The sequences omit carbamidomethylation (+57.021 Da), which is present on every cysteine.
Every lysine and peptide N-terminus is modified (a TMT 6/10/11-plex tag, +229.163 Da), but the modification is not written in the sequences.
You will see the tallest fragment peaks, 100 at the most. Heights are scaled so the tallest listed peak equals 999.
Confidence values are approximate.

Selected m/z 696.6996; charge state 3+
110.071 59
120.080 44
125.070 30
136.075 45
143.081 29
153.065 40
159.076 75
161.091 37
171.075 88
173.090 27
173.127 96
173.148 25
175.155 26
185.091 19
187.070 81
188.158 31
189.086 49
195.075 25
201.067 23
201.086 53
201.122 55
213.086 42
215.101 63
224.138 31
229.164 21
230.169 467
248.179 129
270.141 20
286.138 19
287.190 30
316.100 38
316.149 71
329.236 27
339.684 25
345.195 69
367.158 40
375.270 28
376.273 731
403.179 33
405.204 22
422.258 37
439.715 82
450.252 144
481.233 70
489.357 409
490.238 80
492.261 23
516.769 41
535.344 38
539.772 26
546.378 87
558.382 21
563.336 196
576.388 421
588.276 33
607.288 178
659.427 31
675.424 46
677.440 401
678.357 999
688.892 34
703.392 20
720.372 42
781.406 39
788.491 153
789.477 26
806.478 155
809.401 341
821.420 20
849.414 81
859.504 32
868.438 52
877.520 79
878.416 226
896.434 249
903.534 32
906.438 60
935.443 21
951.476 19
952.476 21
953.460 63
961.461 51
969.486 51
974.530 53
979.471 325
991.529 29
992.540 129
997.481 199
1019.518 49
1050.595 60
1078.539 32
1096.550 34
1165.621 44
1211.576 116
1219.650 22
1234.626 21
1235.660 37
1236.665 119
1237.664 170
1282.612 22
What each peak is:
* 376.273 = y1 +K
* 489.357 = y2 +L
* 576.388 = y3 +S
* 677.440 = y4 +T
* 806.478 = y5 +E
* 877.520 = y6 +A
* 992.540 = y7 +D
* 287.190 = b1 +G
* 450.252 = b2 +Y
* 563.336 = b3 +I
* 678.357 = b4 +D
* 809.401 = b5 +M
* 896.434 = b6 +S
* 997.481 = b7 +T
* 1096.550 = b8 +V
* 1211.576 = b9 +D
* 1282.612 = b10 +A
* 558.382 = y3-H2O
* 659.427 = y4-H2O
* 859.504 = y6-H2O
* 974.530 = y7-H2O
* 878.416 = b6-H2O
* 979.471 = b7-H2O
* 1078.539 = b8-H2O
* 422.258 = a2
* 535.344 = a3
* 781.406 = a5
* 868.438 = a6
* 969.486 = a7
* 159.076 = internal-DA-CO
* 161.091 = internal-ST-CO
* 171.075 = internal-ST-H2O
* 173.090 = internal-AE-CO
* 173.127 = internal-TV-CO
* 187.070 = internal-DA
* 189.086 = internal-ST
* 201.086 = internal-AE
* 201.122 = internal-TV
* 215.101 = internal-VD
* 286.138 = internal-VDA
* 316.149 = internal-TVD
* 403.179 = internal-STVD
* 136.075 = Y immonium
* 230.169 = whole tag
Proposed peptide: GYIDMSTVDAETSLK (near certain, 99%)
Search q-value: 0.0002

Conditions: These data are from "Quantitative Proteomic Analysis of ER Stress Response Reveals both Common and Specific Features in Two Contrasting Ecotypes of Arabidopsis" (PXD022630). Organism(s): Arabidopsis thaliana. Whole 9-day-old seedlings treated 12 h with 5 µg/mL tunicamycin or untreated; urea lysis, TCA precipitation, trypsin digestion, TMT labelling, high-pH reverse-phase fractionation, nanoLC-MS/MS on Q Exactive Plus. Recorded for this sample: material: whole seedlings. Protease for the digest: trypsin. The fragments were produced by HCD.